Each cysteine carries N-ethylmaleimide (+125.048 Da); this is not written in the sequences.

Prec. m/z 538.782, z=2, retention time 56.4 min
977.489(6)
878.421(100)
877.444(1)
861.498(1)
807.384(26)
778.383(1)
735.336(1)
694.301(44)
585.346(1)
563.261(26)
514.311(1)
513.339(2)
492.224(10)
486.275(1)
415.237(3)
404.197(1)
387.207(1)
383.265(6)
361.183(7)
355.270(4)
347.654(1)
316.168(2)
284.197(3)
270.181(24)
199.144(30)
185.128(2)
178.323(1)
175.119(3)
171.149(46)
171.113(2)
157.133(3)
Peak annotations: 878.42 [y8]; 171.15 [a2]; 694.30 [y6]; 199.14 [b2]; 807.38 [y7]; 563.26 [y5]; 270.18 [b3]; 492.22 [y4]; 361.18 [y3]; 977.49 [y9]; 383.27 [b4]; 355.27 [a4]; 157.13 [AL-CO internal]; 415.24 [VALM internal]; 284.20 [VAL internal]; 175.12 [y1]; 185.13 [AL internal]; 171.11 [VA internal]; 316.17 [ALM internal]; 347.65 [y6(2+)]; 514.31 [b5]; 585.35 [b6]; 387.21 [ALMA internal]; 404.20 [y7(2+)]
Peptide matches:
1. VVALMAMGER (0.99)
Modified residues: none; Chemical formula: C45H81N13O13S2; Calculated monoisotopic mass: 1075.5518 Da; Intensity explained: 97%; Bonds covered: 8 of 9; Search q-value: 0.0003; Order not fixed by the main ion series: G8-E9

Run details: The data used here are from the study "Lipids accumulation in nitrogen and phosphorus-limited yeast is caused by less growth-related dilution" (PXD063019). Species in the dataset: Yarrowia lipolytica and Rhodotorula toruloides. The sample: strain: IFO0880; material: cells; method: label-free data-dependent acquisition, Orbitrap Fusion Lumos. Peptides were generated by digestion with trypsin. MS2 fragmentation method: HCD.